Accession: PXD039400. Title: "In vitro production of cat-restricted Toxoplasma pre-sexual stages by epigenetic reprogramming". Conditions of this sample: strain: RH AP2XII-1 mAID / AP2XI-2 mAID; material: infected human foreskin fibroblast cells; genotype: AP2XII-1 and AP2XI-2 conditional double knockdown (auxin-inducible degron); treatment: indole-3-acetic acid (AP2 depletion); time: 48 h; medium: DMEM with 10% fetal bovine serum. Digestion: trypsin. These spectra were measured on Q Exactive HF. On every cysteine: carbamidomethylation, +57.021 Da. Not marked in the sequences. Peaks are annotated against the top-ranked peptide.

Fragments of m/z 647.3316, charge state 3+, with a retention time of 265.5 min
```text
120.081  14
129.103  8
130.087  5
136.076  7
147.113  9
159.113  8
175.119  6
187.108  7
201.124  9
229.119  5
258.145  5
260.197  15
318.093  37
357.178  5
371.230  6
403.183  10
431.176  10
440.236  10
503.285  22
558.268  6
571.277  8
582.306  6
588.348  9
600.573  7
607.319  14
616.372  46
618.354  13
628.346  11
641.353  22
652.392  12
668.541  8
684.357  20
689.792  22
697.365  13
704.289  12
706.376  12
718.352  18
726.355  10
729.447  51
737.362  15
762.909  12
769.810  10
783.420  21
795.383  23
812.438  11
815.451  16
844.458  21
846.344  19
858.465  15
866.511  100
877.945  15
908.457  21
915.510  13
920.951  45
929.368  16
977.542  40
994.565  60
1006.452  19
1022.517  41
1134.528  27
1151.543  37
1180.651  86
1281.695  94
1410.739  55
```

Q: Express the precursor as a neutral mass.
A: Result 1938.973 Da; calc: (m/z − 1.00728) × 3.

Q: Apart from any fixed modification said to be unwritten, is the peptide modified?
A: None to report.

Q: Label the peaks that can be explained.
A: 147.113: y1 +K | 260.197: y2 +I | 503.285: y4 +NE | 616.372: y5 +L | 729.447: y6 +L | 866.511: y7 +H | 994.565: y8 +Q | 1180.651: y9 +W | 1281.695: y10 +T | 641.353: y10 2+ | 1410.739: y11 +E | 920.951: y15 2+ | 187.108: b2 +VS | 129.103: y1-H2O | 130.087: y1-NH3 | 371.230: y3-H2O | 977.542: y8-NH3 | 697.365: y11-NH3 2+ | 159.113: a2 | 201.124: DI-CO internal | 229.119: DI internal | 318.093: SDD internal | 357.178: LNE internal | 431.176: SDDI internal

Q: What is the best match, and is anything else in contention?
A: VSDDIETWQHLLNEIK
Certainty: 0.99

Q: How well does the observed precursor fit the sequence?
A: The m/z should be 647.3302 in theory, so the error is +2.2 ppm.

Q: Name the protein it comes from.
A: Dynein heavy chain, cytoplasmic (TGVEG_294550, A0A125YWN6, Toxoplasma gondii), residues 1111 to 1126; it is shared, with other genes numbering 1.

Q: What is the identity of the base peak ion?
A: Assignment for m/z 866.511: y7, i.e. the last 7 residues (HLLNEIK), charge 1+.

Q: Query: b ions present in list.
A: b2.